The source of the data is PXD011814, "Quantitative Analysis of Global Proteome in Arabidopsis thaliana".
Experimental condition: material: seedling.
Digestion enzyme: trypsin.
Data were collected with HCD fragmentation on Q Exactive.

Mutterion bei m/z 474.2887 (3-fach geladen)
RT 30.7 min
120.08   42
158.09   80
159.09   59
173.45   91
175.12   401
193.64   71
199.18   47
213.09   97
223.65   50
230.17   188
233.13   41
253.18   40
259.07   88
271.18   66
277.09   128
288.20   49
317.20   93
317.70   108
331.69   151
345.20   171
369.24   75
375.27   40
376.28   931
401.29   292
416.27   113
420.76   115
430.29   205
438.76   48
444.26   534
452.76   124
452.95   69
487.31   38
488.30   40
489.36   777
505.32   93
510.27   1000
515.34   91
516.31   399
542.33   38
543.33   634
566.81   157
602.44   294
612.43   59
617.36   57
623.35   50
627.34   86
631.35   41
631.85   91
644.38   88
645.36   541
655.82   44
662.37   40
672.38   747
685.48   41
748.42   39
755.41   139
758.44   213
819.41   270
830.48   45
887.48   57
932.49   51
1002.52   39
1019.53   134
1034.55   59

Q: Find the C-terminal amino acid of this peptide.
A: K, lysine.

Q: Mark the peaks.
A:
mz,ion
376.28,y1
489.36,y2
602.44,y3
345.20,b1
444.26,b2
543.33,b3
672.38,b4
819.41,b5
932.49,b6
685.48,y4-64
755.41,b5-64
317.20,a1
416.27,a2
515.34,a3
644.38,a4
452.95,precursor-64^3
259.07,internal-EM(ox)-18
277.09,internal-EM(ox)
230.17,whole tag

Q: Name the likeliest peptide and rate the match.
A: (tmt)-DVVEM(ox)LLK(tmt), 0.99
Probable co-eluting peptide: (tmt)-RFELEDLLR (3+), giving y1 175.12, y2 288.20, y3 401.29, y4 516.31, y5 645.36, y6 758.44, y7 887.48, b6 1019.53, y8 1034.55